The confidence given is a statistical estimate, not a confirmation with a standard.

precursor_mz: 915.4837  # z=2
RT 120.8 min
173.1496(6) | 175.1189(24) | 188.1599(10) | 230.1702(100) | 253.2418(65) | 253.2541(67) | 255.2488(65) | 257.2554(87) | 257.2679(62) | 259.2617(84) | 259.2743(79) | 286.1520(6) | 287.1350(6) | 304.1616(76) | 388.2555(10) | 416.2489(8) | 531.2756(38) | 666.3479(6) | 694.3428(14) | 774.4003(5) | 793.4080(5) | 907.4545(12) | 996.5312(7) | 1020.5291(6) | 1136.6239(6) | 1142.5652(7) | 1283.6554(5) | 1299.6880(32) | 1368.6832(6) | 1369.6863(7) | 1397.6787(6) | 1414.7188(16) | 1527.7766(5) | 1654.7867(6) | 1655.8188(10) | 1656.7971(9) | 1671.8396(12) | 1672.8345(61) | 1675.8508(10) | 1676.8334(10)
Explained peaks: 175.12: y1, 230.17: tag ion, 286.15: y2-H2O, 287.14: y2-NH3, 304.16: y2, 388.26: a1, 416.25: b1, 531.28: b2, 666.35: a3, 694.34: b3, 793.41: b4, 907.45: b5, 1020.53: y6-NH3, 1136.62: y7, 1299.69: y8, 1397.68: y9-NH3, 1414.72: y9
Putative IDs:
- [TMT6plex]-WDYVNK[TMT6plex]FDER (confidence 99%)
Mods: a TMT 6/10/11-plex tag on the N-terminus and a TMT 6/10/11-plex tag on K6; Molecular formula: C79[13C]8H126N18[15N]2O23; Precursor error: +0.8 ppm; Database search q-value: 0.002; Protein match: Dermatopontin (MGAL_10B003483, A0A8B6EBN9); Protein positions: 19-28; Measured neutral mass: 1828.953 Da

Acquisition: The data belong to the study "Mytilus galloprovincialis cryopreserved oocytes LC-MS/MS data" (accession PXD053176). The sample analysed here came from Mytilus galloprovincialis. Sample conditions: material: oocytes; multiplexed conditions: seawater control, DMSO 1.5 M, ethylene glycol 1.5 M, each cryoprotectant with flash freezing or monitored slow freezing; fraction: 5. Cleaved with trypsin. The instrument used was LTQ Orbitrap Elite.